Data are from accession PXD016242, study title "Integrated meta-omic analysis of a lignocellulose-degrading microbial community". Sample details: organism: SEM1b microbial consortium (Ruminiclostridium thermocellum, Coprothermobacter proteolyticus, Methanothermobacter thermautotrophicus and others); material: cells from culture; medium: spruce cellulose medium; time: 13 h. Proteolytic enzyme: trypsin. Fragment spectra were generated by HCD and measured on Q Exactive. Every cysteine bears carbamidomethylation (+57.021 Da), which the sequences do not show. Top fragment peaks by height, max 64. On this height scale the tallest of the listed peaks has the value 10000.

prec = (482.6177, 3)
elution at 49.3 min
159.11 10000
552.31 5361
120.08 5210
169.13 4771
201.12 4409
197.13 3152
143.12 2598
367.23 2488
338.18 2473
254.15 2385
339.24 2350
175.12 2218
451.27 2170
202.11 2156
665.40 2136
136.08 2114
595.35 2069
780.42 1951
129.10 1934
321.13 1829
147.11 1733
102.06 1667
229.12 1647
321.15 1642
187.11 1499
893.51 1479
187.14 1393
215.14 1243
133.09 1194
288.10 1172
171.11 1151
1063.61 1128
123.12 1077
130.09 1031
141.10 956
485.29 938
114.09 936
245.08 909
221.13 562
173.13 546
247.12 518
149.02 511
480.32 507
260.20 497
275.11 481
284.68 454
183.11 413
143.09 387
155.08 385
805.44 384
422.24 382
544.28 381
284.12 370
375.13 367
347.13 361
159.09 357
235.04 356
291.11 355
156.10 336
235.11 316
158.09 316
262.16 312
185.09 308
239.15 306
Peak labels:
159.11 → a2
552.31 → y4
367.23 → internal PVGI
338.18 → y2
254.15 → internal PVG
175.12 → y1
451.27 → y3
665.40 → y5
136.08 → Imm-Y
595.35 → internal PVGILD
780.42 → y6
321.15 → y2-NH3
187.11 → b2
893.51 → y7
1063.61 → y9
480.32 → internal PVGIL
422.24 → b5-H2O
158.09 → y1-NH3
Best hit: SVPVGILDITLYR
ID confidence: 99%
Other possibilities: n/a
Molecular formula: C67H112N16O19 | Calculated mass: 1444.8290 Da | Error: +1.6 ppm | Cleavages seen: 9 of 12 | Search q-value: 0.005 | Protein: Bifunctional protein PyrR (pyrR, A3DE09) | Residues the ladder does not order: S1-V2, P3-V4, G5-I6